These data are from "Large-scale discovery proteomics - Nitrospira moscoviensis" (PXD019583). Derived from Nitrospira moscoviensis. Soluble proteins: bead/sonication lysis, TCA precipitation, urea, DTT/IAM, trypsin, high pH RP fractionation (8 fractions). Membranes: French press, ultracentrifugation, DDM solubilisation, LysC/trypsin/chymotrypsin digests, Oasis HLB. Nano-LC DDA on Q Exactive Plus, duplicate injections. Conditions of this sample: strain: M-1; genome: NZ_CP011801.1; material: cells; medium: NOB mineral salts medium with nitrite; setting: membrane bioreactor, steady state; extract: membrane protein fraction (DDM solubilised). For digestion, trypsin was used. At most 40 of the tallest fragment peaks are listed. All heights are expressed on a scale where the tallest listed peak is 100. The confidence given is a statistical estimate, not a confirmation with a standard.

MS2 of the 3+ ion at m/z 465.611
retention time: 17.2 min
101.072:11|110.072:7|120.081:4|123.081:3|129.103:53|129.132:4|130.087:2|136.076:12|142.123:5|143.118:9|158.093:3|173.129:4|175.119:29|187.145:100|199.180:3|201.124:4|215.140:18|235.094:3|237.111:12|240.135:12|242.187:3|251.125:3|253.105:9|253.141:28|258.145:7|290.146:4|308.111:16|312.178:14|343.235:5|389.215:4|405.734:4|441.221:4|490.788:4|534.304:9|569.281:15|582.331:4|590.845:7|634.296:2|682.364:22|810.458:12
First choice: TILSGLKIQEHR (prob. 99%)
Chemical formula: C61H107N19O18 | Backbone bonds with an ion: 9 of 11 | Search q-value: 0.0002 | Protein: Lipoprotein (NITMOv2_1474, A0A0K2GAC5) | Taxon: Nitrospira moscoviensis | Measured neutral mass: 1393.811 Da
Interpreted peaks: 187.145 a2 | 175.119 y1 | 682.364 y5 | 215.140 b2 | 569.281 y4 | 312.178 y2 | 810.458 y6 | 240.135 internal LSG-H2O | 101.072 Imm-Q | 534.304 y9^2+ | 258.145 internal LSG | 590.845 y10^2+ | 110.072 Imm-H | 201.124 internal LS | 173.129 internal LS-CO | 405.734 y6^2+ | 490.788 y8^2+ | 441.221 y3 | 582.331 y10-NH3^2+ | 158.093 y1-NH3 | 242.187 internal LK